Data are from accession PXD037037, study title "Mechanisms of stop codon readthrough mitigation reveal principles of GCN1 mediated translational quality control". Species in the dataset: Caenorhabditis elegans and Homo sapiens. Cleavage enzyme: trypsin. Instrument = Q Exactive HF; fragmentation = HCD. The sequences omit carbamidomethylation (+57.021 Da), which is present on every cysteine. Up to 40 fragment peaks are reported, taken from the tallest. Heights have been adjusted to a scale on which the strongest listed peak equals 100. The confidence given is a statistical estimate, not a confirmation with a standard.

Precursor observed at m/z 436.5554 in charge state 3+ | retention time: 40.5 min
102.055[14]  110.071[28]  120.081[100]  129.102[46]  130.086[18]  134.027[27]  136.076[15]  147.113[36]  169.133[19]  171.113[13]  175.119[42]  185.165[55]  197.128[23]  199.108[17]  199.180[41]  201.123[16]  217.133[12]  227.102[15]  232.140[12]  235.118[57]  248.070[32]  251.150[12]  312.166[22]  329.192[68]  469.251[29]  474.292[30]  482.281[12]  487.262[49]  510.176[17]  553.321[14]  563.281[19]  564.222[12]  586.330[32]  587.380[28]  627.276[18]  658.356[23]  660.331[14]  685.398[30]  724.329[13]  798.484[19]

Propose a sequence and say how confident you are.
DCPHIVVGTPGR
ID confidence: confident
Lower-ranked matches: -

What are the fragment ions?
329.19,y3
487.26,y5
175.12,y1
248.07,a2
586.33,y6
685.40,y7
469.25,y5-H2O
110.07,Imm-H
312.17,y3-NH3
798.48,y8
510.18,b4
232.14,y2

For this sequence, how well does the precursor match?
Theoretical m/z 436.5557; mass error -0.6 ppm.

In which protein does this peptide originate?
Spliceosome RNA helicase DDX39B homolog (hel-1, Q18212, Caenorhabditis elegans), residues 160 to 171.

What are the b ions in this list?
b4.

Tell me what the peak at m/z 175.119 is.
m/z: 175.119 | Ion: y1 | Description: the last residue (R), charge 1+